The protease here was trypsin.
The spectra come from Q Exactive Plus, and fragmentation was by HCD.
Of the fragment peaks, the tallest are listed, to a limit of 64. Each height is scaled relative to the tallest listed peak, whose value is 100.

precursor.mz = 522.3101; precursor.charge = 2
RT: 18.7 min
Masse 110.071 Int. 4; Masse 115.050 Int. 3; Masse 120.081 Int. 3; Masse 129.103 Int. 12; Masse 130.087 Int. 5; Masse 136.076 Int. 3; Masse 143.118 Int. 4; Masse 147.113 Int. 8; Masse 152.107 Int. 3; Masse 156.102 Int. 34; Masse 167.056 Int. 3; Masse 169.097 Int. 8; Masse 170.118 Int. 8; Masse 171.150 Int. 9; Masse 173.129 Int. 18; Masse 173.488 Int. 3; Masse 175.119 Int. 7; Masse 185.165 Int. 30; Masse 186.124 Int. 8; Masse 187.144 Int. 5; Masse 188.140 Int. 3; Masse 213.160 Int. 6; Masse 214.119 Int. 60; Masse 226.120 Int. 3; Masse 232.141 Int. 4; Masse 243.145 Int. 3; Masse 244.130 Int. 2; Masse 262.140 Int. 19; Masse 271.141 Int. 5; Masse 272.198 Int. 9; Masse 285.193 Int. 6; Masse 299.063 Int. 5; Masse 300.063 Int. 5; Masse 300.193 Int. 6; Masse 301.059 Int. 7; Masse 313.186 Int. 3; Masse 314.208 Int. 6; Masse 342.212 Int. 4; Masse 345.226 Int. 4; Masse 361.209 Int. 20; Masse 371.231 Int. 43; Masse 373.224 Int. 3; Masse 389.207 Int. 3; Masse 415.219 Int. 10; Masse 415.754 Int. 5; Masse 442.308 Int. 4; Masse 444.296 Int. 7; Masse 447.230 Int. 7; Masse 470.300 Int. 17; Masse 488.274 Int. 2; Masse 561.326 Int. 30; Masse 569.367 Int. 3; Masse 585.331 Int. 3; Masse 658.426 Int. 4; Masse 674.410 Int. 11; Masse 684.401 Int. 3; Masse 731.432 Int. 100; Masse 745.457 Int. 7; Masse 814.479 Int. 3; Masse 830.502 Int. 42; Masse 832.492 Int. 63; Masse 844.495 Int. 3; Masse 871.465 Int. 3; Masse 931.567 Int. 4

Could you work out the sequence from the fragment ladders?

Neutral mass 1042.606 Da (precursor m/z 522.3101, 2+).

For the y series, read from the C-terminus and start from water plus a proton (19.018):
y1 147.113: +128.095 = K
y2 262.140: +115.027 = D
y3 361.209: +99.069 = V
y? 561.326: +200.117 = a gap that could be L/I + S, or T + V
y? 674.410: +113.084 = L/I
y? 731.432: +57.022 = G
y? 830.502: +99.070 = V
From the last y ion up to MH+: 213.11 = a gap that could be G + R, or N + V

b series, N-terminal end first, starting from the mass of a proton (1.007):
b? 115.050: +114.043 = a gap consistent with N, or G + G
b? 214.119: +99.069 = V
b? 313.186: +99.067 = V

Sequence with mass gaps: [114.043 Da]VVGL[200.117 Da]VDK. L is written for L/I.

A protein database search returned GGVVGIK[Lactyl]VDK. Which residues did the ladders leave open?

114.043: GG, 114.043 by calculation
200.117: K[Lactyl], 200.116 by calculation
Total: 1042.602 Da calculated, 1042.606 Da from the precursor.

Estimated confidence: 0.90
Peak annotations:
m/z 147.113: y1
m/z 262.140: y2
m/z 361.209: y3
m/z 561.326: y4
m/z 674.410: y5
m/z 731.432: y6
m/z 830.502: y7
m/z 415.754: y7 2+
m/z 115.050: b2
m/z 214.119: b3
m/z 313.186: b4
m/z 342.212: b7 2+
m/z 129.103: y1-H2O
m/z 130.087: y1-NH3
m/z 244.130: y2-H2O
m/z 186.124: a3
m/z 285.193: a4
m/z 272.198: internal K[Lactyl]V-CO
m/z 300.193: internal K[Lactyl]V
m/z 314.208: internal IK[Lactyl]
m/z 371.231: internal GIK[Lactyl]
m/z 415.219: internal K[Lactyl]VD
m/z 470.300: internal VGIK[Lactyl]